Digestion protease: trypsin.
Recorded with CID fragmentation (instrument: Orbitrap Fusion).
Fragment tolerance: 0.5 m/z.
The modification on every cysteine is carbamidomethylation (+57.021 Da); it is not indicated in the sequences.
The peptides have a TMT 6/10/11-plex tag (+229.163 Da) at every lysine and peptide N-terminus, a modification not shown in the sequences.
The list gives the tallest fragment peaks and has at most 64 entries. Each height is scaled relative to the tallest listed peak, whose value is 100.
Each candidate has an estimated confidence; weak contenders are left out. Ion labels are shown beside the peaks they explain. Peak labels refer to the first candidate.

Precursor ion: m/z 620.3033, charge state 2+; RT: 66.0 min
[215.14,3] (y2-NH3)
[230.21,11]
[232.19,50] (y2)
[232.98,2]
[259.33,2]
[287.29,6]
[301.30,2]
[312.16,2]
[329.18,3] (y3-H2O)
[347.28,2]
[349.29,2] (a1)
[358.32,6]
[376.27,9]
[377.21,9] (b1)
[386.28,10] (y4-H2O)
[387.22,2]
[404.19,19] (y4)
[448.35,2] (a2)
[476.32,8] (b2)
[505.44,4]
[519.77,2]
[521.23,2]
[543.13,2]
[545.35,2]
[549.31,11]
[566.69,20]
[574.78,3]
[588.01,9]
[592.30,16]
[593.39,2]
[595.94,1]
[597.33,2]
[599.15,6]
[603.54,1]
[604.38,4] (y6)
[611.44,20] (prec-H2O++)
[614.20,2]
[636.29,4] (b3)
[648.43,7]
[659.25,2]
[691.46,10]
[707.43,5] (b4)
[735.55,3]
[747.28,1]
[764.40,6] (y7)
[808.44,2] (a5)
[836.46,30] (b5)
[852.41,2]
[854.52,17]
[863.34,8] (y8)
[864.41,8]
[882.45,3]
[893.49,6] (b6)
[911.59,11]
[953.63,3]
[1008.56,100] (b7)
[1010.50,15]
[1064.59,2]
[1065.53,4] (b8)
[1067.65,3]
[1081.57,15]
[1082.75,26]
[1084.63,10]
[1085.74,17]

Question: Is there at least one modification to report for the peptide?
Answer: No, none to report.

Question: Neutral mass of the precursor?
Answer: In daltons, 1238.592, from (m/z − 1.00728) × 2.

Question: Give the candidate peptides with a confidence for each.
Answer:
#1 FVCAEGDGR [0.99]

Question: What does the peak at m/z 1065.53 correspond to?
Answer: m/z 1065.53 = b8; the first 8 residues (FVCAEGDG), charge 1+.